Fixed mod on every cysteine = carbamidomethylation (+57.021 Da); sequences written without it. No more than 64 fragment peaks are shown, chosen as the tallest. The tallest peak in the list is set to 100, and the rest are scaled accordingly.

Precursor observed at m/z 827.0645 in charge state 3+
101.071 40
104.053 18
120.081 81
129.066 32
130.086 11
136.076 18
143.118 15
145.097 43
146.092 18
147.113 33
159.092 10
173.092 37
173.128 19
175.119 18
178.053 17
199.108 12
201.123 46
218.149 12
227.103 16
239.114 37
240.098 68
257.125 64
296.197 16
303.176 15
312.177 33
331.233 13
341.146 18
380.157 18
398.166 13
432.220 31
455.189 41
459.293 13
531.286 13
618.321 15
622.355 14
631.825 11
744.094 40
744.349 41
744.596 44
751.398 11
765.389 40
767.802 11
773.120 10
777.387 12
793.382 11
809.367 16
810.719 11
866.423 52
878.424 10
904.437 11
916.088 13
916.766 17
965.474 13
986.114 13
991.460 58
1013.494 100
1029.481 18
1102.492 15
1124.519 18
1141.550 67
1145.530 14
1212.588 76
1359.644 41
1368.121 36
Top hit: [Carbamyl]-CLRTAMTDKFAQFDEYQLAK (90%) / CLRTAMTDK[Carbamyl]FAQFDEYQLAK (10%)
The fragments leave the site open.
PTMs: carbamylation on the N-terminus
Protein: Telomerase protein component 1 (TEP1, Q99973)
Residues: 360-379
Taxon: Homo sapiens
Neutral mass: 2478.172 Da
Peaks accounted for, assuming the first: 1013.494 -> y8, 120.081 -> imm. F, 1212.588 -> y10, 1141.550 -> y9, 866.423 -> y7, 201.123 -> y2-NH3, 1359.644 -> y11, 101.071 -> imm. Q, 147.113 -> y1, 136.076 -> imm. Y, 104.053 -> imm. M, 1124.519 -> y9-NH3, 622.355 -> y5, 459.293 -> y4, 331.233 -> y3, 218.149 -> y2, 751.398 -> y6, 793.382 -> y13-NH3++, 130.086 -> y1-NH3

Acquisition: Taxonomy: Homo sapiens. Sample details: strain: U2OS; material: cells; method: Q Exactive HF; fraction: F3. Fragment ions were generated by HCD.